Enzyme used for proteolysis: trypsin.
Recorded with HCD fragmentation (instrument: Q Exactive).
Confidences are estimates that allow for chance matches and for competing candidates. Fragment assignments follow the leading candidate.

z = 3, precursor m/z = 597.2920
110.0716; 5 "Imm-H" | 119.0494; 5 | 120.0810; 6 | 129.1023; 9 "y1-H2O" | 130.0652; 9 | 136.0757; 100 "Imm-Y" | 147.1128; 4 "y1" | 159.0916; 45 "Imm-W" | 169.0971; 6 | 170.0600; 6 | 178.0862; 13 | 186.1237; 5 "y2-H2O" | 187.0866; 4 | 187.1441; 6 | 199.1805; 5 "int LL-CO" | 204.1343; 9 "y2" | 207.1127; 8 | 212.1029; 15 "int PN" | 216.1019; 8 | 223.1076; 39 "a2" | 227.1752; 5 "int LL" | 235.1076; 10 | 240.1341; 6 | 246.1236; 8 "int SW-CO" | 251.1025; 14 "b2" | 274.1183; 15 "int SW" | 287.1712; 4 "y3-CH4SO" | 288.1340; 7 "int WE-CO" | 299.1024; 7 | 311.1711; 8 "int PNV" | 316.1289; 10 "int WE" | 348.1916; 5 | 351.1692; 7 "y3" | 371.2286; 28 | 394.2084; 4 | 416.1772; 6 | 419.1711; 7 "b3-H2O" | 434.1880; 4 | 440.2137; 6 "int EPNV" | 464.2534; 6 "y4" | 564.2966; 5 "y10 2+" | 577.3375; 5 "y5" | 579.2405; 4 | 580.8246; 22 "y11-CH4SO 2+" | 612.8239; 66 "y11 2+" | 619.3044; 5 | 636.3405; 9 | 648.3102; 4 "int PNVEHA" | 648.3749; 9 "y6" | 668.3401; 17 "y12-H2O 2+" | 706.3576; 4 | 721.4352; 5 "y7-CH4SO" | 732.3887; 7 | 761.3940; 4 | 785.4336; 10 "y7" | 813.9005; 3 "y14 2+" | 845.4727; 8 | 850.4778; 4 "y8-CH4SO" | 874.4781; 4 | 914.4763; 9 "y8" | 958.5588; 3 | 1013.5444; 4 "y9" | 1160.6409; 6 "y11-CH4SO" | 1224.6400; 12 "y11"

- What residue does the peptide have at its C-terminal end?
  K, lysine.

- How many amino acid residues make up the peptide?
  Its length is 15 residues.

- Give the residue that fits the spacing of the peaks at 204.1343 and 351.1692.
  The interval measures 147.0349 and matches methionine (M) with oxidation, residue mass 147.0354.

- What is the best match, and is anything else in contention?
  YSWEPNVEHALLM[+15.9949]GK
Conf.: very strong

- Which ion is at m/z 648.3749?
  m/z 648.3749 is labelled y6, which refers to the last 6 residues (ALLMGK), charge 1+.

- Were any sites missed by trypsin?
  Missed sites: 0.

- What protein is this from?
  DUF3421 domain-containing protein (JBK99_11680, A0A129DEE6), residues 94 to 108; it is shared, with other genes numbering 1.